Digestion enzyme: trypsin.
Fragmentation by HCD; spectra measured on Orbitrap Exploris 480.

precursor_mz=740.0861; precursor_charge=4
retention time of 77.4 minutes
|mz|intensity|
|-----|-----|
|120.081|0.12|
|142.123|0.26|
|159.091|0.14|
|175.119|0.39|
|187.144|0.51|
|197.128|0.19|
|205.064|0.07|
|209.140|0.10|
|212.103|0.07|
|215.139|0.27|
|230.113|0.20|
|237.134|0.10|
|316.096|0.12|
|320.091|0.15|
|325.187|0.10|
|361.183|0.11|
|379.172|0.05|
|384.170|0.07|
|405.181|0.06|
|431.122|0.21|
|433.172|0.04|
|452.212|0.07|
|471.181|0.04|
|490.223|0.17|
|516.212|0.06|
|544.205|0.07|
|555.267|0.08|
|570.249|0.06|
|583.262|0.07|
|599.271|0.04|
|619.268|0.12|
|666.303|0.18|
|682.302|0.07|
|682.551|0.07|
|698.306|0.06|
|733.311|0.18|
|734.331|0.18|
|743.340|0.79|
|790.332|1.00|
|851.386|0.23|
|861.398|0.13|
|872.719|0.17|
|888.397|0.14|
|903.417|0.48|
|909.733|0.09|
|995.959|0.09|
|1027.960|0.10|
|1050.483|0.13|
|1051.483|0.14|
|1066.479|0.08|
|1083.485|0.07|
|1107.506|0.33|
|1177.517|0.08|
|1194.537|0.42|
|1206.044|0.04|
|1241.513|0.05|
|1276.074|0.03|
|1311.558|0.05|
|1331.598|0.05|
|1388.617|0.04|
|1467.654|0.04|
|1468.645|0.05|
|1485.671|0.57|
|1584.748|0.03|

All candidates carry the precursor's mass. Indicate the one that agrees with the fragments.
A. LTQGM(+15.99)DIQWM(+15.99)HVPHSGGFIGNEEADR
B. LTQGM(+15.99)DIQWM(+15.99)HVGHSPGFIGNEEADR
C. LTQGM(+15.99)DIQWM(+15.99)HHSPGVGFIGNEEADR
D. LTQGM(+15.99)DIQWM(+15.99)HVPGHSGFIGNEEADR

D, that is, LTQGM(+15.99)DIQWM(+15.99)HVPGHSGFIGNEEADR.

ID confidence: 0.99
Fragment assignments: 120.081 (F immonium), 159.091 (W immonium), 175.119 (y(1)), 187.144 (a(2)), 197.128 (b(2)-H2O), 205.064 (internal GM(+15.99)), 209.140 (internal HV-CO), 212.103 (internal TQ-H2O), 215.139 (b(2)), 230.113 (internal TQ), 237.134 (internal HV), 320.091 (internal GM(+15.99)D), 325.187 (b(3)-H2O), 361.183 (y(3)), 379.172 (internal PGHS), 384.170 (internal M(+15.99)HV), 433.172 (internal GM(+15.99)DI), 452.212 (y(8)²⁺), 471.181 (internal WM(+15.99)H), 490.223 (y(4)), 570.249 (internal WM(+15.99)HV), 583.262 (internal PGHSGF), 619.268 (y(5)), 666.303 (y(12)²⁺), 733.311 (y(6)), 734.331 (y(14)-H2O²⁺), 743.340 (y(14)²⁺), 790.332 (y(7)), 861.398 (y(16)²⁺), 903.417 (b(8)), 1027.960 (b(18)²⁺), 1050.483 (y(9)), 1051.483 (y(9) 13C), 1083.485 (y(19)-NH3²⁺), 1107.506 (y(10)), 1177.517 (y(11)-NH3), 1194.537 (y(11)), 1206.044 (y(21)²⁺), 1331.598 (y(12)), 1388.617 (y(13)), 1467.654 (y(14)-H2O), 1468.645 (y(14)-NH3), 1485.671 (y(14)), 1584.748 (y(15))